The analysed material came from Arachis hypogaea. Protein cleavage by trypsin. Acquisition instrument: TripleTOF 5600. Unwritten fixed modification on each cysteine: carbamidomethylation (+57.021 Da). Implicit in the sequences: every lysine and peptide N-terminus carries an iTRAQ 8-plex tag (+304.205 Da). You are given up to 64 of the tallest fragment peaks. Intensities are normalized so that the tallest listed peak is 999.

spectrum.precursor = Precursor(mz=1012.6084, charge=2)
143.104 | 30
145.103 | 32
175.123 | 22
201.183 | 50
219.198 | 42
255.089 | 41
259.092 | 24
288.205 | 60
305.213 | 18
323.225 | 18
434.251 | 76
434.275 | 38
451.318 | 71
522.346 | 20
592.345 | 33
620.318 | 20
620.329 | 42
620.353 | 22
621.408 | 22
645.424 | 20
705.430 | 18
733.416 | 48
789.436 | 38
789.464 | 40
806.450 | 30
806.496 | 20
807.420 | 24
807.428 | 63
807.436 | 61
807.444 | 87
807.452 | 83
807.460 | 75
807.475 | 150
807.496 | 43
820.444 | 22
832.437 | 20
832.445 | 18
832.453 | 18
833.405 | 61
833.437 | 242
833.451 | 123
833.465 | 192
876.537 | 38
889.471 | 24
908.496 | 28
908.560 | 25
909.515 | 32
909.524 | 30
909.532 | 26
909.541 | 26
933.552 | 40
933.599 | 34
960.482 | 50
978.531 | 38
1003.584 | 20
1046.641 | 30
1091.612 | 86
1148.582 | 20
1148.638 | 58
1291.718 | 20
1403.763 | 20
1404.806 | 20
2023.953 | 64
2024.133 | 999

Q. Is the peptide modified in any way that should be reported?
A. The answer is no.

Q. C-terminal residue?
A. Lysine, symbol K.

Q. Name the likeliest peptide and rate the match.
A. EWISSALGPSAVAK - almost certain, 99%

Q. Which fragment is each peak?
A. 305.213 (whole tag) | 434.251 (b1) | 451.318 (y1) | 522.346 (y2) | 592.345 (a2) | 620.329 (b2) | 621.408 (y3) | 705.430 (a3) | 733.416 (b3) | 820.444 (b4) | 876.537 (y6) | 889.471 (b5-H2O) | 933.552 (y7) | 960.482 (b6-H2O) | 978.531 (b6) | 1003.584 (parent-H2O^2) | 1046.641 (y8) | 1091.612 (b7) | 1148.638 (b8) | 1291.718 (y11) | 1403.763 (b11) | 1404.806 (y12)

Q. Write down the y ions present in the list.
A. y1, y2, y3, y6, y7, y8, y11 and y12.